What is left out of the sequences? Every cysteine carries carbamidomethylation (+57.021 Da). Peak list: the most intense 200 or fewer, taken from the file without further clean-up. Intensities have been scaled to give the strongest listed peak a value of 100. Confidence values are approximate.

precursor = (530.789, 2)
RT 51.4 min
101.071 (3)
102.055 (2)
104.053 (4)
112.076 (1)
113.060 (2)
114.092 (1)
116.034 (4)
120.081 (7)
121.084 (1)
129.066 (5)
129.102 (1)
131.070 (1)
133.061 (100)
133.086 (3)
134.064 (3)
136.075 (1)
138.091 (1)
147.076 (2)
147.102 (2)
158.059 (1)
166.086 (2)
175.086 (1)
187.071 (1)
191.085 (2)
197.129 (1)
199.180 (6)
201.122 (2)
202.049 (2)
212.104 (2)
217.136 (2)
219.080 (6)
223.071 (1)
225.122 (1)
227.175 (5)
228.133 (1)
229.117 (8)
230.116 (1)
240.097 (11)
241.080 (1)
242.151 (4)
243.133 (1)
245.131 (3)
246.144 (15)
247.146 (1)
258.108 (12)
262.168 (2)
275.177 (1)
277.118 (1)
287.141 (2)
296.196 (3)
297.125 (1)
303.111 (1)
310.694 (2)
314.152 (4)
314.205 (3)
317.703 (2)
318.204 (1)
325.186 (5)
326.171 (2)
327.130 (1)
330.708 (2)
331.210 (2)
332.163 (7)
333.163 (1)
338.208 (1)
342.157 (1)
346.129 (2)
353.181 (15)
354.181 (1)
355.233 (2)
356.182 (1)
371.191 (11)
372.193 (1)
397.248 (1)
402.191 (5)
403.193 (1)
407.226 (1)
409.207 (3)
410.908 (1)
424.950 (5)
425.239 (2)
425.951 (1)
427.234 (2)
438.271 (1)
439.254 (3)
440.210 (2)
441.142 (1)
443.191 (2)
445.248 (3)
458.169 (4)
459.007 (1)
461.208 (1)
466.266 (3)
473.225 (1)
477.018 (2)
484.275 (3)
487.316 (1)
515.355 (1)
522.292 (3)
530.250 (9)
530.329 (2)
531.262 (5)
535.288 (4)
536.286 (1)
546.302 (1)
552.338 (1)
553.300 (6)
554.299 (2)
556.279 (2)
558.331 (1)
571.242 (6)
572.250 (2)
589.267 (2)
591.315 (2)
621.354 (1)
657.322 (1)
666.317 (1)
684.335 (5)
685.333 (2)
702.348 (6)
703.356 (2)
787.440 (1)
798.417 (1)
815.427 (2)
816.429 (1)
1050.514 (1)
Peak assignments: y1 133.061; b3-18 353.181; y2 246.144; b2 258.108; b2-18 240.097; b3 371.191; y2-17 229.117; internal LSM 332.163; internal LL-28 199.180; internal SM 219.080; b6 702.348; b5-18 553.300; internal LL 227.175; b6-18 684.335; y1-17 116.034; immonium M 104.053; internal QL 242.151; internal LSM-18 314.152; b4-18 466.266; b4 484.275; immonium Q 101.071; internal LLS-18 296.196; internal LLSM 445.248; internal ML 245.131; internal LLS 314.205; y1 13C 134.064; b6-18 13C 685.333; internal LS 201.122; a1 102.055; internal ML-28 217.136; internal QLL 355.233; b7 815.427; internal SM-28 191.085; b6 13C 703.356; b5-18 13C 554.299; y2-18 228.133; b3-18 13C 354.181; b3 13C 372.193; b2-17 241.080; b7 13C 816.429; internal LSM 13C 333.163; a7 787.440; a2 230.116; y2 13C 247.146
Proposed peptide: EQLLSMLLN
Certainty: 0.99
Molecular formula: C46H81N11O15S; Monoisotopic mass: 1059.5634 Da; Intensity explained: 64%; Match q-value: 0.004; Neutral mass: 1059.563 Da; Cleavage: one end was not made by the enzyme; Order not fixed by the main ion series: E1-Q2, S5-M6

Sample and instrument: Cleaved with trypsin. Tandem mass spectra were obtained on Q Exactive HF by means of HCD fragmentation.